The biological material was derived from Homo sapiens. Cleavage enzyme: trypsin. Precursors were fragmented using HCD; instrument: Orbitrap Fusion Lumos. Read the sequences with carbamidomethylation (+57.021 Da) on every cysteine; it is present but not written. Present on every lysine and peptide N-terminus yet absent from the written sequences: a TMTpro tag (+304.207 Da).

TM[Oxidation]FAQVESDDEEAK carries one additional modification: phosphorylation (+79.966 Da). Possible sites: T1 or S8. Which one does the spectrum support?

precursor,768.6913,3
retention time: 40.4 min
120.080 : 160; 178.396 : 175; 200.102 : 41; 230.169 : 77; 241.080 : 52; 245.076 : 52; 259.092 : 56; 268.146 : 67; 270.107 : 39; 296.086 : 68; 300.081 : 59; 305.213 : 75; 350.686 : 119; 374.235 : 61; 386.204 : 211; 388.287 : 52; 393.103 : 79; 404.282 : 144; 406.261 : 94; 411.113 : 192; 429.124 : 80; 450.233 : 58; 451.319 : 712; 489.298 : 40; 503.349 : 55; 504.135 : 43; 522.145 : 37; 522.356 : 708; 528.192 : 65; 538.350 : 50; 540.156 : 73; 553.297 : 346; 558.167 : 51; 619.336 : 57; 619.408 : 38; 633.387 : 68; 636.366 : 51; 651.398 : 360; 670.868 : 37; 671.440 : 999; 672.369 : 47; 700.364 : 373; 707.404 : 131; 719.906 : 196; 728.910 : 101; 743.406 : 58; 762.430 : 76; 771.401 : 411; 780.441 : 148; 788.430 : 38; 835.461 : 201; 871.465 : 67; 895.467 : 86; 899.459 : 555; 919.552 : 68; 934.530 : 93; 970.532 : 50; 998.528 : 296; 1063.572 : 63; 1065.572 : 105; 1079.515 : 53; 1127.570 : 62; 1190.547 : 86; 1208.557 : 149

The signal assigned to b3+ at 700.364, b4+ at 771.401 and b5+ at 899.459 is compatible with S8 and not with T1. With the modification at S8, the peptide reads TM[Oxidation]FAQVES[Phospho]DDEEAK.

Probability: 99%
Identified fragments:
120.080,F immonium
200.102,internal-AQ
241.080,internal-EE-H2O
245.076,internal-DE
259.092,internal-EE
305.213,intact tag
406.261,b1+
451.319,y1+
489.298,b2-CH4SO+
522.356,y2+
553.297,b2+
633.387,y3-H2O+
636.366,b3-CH4SO+
651.398,y3+
672.369,a3+
700.364,b3+
707.404,b4-CH4SO+
743.406,a4+
762.430,y4-H2O+
771.401,b4+
780.441,y4+
835.461,b5-CH4SO+
871.465,a5+
895.467,y5+
899.459,b5+
934.530,b6-CH4SO+
970.532,a6+
998.528,b6+
1063.572,b7-CH4SO+
1079.515,y7-H3PO4+
1127.570,b7+
1208.557,y8-H3PO4+